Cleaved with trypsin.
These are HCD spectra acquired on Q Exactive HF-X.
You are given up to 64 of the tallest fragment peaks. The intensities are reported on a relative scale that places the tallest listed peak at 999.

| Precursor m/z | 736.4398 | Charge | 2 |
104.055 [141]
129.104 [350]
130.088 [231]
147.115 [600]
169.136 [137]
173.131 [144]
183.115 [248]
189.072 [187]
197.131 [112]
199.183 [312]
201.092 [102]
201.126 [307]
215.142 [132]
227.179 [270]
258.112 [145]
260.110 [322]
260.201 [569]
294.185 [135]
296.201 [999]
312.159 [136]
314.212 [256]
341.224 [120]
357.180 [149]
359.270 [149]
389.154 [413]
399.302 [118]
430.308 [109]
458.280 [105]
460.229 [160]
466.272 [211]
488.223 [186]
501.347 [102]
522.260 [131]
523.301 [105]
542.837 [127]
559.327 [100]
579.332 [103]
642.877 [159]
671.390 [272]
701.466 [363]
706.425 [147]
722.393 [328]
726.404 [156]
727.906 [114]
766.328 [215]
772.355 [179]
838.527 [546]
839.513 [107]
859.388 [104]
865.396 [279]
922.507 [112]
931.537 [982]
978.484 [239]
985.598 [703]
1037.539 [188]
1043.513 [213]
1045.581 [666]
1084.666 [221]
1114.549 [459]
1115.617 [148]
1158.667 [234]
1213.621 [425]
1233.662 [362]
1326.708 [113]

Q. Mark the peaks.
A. 147.115 -> y1 +K | 294.185 -> y2 +F | 706.425 -> y6 | 931.537 -> y8 +PQ | 466.272 -> y8^2+ | 1045.581 -> y9 +N | 1158.667 -> y10 +I | 201.126 -> b2 +VT | 314.212 -> b3 +L | 129.104 -> y1-H2O | 130.088 -> y1-NH3 | 183.115 -> b2-H2O | 296.201 -> b3-H2O | 173.131 -> a2 | 341.224 -> LIN internal

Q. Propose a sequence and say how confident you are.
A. VTLINPQGELLFK
Confidence in the match: 99%
Likely co-fragmented peptide: MGAEVFHSLAAVLK (2+), giving 189.072 -> b2 | 260.110 -> b3 | 260.201 -> y2 | 359.270 -> y3 | 389.154 -> b4 | 430.308 -> y4 | 488.223 -> b5 | 501.347 -> y5 | 701.466 -> y7 | 772.355 -> b7 | 838.527 -> y8 | 859.388 -> b8 | 985.598 -> y9 | 1043.513 -> b10 | 1084.666 -> y10 | 1114.549 -> b11 | 1213.621 -> b12 | 1326.708 -> b13